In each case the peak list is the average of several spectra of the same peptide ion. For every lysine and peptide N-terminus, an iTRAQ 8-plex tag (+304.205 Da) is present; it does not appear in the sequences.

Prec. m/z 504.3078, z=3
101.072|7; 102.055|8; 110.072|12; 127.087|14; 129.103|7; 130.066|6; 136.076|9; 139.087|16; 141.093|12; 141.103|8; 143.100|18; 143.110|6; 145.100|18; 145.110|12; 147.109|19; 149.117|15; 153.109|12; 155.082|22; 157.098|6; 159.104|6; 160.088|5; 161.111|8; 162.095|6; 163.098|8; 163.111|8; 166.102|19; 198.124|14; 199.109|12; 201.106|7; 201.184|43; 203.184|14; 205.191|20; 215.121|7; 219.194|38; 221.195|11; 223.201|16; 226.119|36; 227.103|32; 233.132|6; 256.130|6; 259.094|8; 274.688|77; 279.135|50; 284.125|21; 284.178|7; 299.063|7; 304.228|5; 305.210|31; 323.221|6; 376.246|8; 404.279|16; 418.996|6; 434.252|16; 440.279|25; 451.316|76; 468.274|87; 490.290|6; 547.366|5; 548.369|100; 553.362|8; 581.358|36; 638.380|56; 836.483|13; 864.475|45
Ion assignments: 451.316 -> y(1) | 548.369 -> y(2) | 274.688 -> y(2)++ | 468.274 -> b(1) | 581.358 -> b(2) | 638.380 -> b(3) | 864.475 -> b(5) | 440.279 -> a(1) | 553.362 -> a(2) | 836.483 -> a(5) | 127.087 -> internal-GP-CO | 155.082 -> internal-GP | 199.109 -> internal-PE-CO | 227.103 -> internal-PE | 284.125 -> internal-GPE | 102.055 -> immonium E | 136.076 -> immonium Y | 305.210 -> intact tag
Suggested sequence: YIGPEVPK
Reliability: confident
Also possible: none in contention
PTMs: only the fixed ones; Monoisotopic mass: 1509.9016 Da; Bonds covered: 6 of 7; Protein match: Catalase-peroxidase (katG, P13029); Residues: 422-429

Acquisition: The sample originates from Escherichia coli. Frag. method: HCD.